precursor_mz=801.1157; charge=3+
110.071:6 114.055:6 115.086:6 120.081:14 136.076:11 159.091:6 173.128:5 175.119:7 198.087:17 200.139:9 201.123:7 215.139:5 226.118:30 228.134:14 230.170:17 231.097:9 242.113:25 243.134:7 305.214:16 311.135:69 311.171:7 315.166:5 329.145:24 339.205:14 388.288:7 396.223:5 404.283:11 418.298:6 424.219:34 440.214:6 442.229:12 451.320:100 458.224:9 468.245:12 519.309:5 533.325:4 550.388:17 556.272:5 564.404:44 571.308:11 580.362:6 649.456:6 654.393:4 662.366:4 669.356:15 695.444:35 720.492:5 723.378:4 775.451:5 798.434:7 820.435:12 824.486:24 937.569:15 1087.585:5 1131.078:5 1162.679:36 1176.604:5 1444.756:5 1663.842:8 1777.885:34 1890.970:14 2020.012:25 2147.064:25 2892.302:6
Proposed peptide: [Acetyl]-AQSINITELNLPQLEMLK[TMTpro] (99%)
Monoisotopic mass: 2400.3259 Da; Precursor mass error: -0.3 ppm; Bond coverage: 12 of 17; Taxon: Mus musculus
Peak labels: 451.320 (y1), 564.404 (y2), 695.444 (y3), 824.486 (y4), 937.569 (y5), 1162.679 (y7), 114.055 (b1), 242.113 (b2), 329.145 (b3), 442.229 (b4), 556.272 (b5), 669.356 (b6), 311.135 (b3-H2O), 424.219 (b4-H2O), 173.128 (int(SI-CO)), 200.139 (int(IN-CO)), 201.123 (int(SI)), 215.139 (int(IT)), 226.118 (int(PQ)), 228.134 (int(IN)), 231.097 (int(TE)), 243.134 (int(EL)), 315.166 (int(SIN)), 339.205 (int(LPQ)), 458.224 (int(NITE)), 468.245 (int(PQLE)), 305.214 (whole tag)

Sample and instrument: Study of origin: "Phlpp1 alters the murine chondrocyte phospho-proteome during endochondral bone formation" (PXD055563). The specimen is from Mus musculus. The sample: material: chondrocytes; extract: total protein (unenriched); fraction: 06. Protease for the digest: trypsin. Run on Orbitrap Fusion Lumos.